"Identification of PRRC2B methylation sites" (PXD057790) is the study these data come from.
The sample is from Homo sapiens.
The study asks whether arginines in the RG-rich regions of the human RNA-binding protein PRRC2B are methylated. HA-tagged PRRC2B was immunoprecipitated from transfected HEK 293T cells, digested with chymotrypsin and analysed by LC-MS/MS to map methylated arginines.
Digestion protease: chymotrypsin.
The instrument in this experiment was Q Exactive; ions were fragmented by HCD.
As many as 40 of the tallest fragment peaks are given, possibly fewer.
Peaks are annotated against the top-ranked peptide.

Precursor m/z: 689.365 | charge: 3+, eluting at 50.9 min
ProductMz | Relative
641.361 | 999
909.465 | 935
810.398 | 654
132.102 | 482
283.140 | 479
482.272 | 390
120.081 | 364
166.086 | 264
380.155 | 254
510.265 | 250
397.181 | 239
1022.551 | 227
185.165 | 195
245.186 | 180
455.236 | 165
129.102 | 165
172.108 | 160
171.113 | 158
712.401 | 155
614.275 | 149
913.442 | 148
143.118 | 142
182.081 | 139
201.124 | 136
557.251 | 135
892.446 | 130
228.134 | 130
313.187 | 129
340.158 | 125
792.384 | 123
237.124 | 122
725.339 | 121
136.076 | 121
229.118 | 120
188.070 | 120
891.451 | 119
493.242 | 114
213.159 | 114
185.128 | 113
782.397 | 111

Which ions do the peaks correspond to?
- y1, 132.10
- y2, 245.19
- y7, 641.36
- y8, 712.40
- b2, 185.13
- b3, 313.19
- b5, 557.25
- b6, 614.28
- b8, 810.40
- b9, 909.47
- b10, 1022.55
- y9-NH3, 782.40
- b8-H2O, 792.38
- b9-H2O, 891.45
- b9-NH3, 892.45
- internal-IG-CO, 143.12
- internal-IG, 171.11
- internal-VI-CO, 185.17
- internal-VI, 213.16
- internal-GGI, 228.13
- internal-PGQ, 283.14
- internal-PGQGG, 397.18
- internal-PGQGGI, 510.27

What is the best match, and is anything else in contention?
LAQEDGPVVIGSTSAPGQGGIL
Match confidence: almost certain
Other candidates: none in contention

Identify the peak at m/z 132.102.
The ion y1 accounts for m/z 132.102: the last residue (L), charge 1+.

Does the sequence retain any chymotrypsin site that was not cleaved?
Number missed: 1, directly after L1.

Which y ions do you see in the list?
y1, y2, y7 and y8.